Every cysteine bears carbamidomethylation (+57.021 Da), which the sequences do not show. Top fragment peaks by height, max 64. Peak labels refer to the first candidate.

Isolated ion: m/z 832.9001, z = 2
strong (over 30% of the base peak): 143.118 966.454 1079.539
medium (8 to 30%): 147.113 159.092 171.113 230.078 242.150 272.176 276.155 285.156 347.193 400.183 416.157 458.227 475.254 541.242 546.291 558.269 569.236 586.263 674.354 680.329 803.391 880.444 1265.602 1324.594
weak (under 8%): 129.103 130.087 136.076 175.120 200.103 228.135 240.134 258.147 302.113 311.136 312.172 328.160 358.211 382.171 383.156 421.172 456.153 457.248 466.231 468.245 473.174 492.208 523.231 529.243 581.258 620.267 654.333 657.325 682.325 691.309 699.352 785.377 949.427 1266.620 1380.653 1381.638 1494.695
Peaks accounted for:
mz,ion
147.113,y1 +K
276.155,y2 +E
347.193,y3 +A
475.254,y4 +Q
546.291,y5 +A
674.354,y6 +Q
803.391,y7 +E
966.454,y8 +Y
1079.539,y9 +I
1265.602,y10 +W
1380.653,y11 +D
1494.695,y12 +N
171.113,b2 +GL
285.156,b3 +N
400.183,b4 +D
586.263,b5 +W
699.352,b6 +I
129.103,y1-H2O
130.087,y1-NH3
258.147,y2-H2O
457.248,y4-H2O
458.227,y4-NH3
657.325,y6-NH3
785.377,y7-H2O
949.427,y8-NH3
382.171,b4-H2O
383.156,b4-NH3
569.236,b5-NH3
682.325,b6-NH3
143.118,a2
558.269,a5
200.103,int. QA
228.135,int. LN
230.078,int. ND
302.113,int. DW
328.160,int. QAQ
416.157,int. NDW
421.172,int. YEQ
492.208,int. YEQA
529.243,int. LNDW
136.076,immonium Y
159.092,immonium W
Best hit: GLNDWIYEQAQAEK
P(correct): 0.99
Mass error: +0.9 ppm
Explained intensity: 80%
Backbone bonds with an ion: 12 of 13
Source protein: Protein PBDC1 homolog (BJF96_g1215, A0A2J8E799)
Taxon: Verticillium dahliae
Observed mass: 1663.786 Da

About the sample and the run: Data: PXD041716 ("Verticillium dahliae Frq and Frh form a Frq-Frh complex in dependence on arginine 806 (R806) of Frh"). The sample originates from Verticillium dahliae JR2. Conditions of this sample: strain: JR2; material: mycelium; medium: simulated xylem medium; time: 2 days; extract: GFP pull-down eluate. Enzyme used for proteolysis: trypsin. Data acquired on Q Exactive HF. Fragments with a clear isotope pattern were recalculated as singly charged ions.